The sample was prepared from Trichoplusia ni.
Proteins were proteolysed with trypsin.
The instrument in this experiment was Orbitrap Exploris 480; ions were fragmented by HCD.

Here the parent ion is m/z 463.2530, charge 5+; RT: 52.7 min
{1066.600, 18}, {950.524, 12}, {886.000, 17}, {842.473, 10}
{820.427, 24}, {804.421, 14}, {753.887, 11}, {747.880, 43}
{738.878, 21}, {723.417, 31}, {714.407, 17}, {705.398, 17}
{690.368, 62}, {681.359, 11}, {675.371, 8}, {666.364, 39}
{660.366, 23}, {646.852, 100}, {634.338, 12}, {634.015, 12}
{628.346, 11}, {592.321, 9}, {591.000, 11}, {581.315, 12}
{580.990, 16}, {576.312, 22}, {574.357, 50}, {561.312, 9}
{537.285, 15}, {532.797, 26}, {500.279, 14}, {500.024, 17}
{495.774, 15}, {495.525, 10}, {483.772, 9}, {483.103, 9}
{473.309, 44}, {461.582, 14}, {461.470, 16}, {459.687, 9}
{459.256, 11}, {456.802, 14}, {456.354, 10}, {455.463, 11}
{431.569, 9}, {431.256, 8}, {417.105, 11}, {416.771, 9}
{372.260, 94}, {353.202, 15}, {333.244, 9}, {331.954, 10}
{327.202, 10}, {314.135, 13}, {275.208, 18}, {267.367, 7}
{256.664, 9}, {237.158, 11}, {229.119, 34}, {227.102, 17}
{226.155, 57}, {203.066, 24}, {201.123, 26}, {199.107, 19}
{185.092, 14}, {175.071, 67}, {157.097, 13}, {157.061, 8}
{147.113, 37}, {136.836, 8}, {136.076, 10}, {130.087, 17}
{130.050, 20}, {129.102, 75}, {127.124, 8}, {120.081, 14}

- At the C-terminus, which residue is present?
  Lysine [K].

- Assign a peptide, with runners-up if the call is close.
  IDSPESQKPRLGAIDMTTPKK - 99%

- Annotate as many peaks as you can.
  372.260 is y3 | 129.102 is y1-H2O | 690.368 is b13++ | 574.357 is y5 | 473.309 is y4 | 666.364 is y18+++ | 147.113 is y1 | 229.119 is b2 | 201.123 is a2 | 820.427 is y7 | 275.208 is y2 | 130.087 is y1-NH3 | 714.407 is y13++ | 705.398 is y6 | 886.000 is y16++ | 353.202 is y6++ | 804.421 is b15++ | 314.135 is internal-SPE | 950.524 is y17++ | 634.015 is y17+++ | 237.158 is y4++ | 681.359 is b13-H2O++ | 591.000 is y16+++ | 842.473 is y15++ | 327.202 is internal-TPK

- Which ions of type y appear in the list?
  y1, y2, y3, y4, y5, y6, y7, y13, y15, y16, y17 and y18.

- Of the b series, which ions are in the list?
  b2, b13 and b15.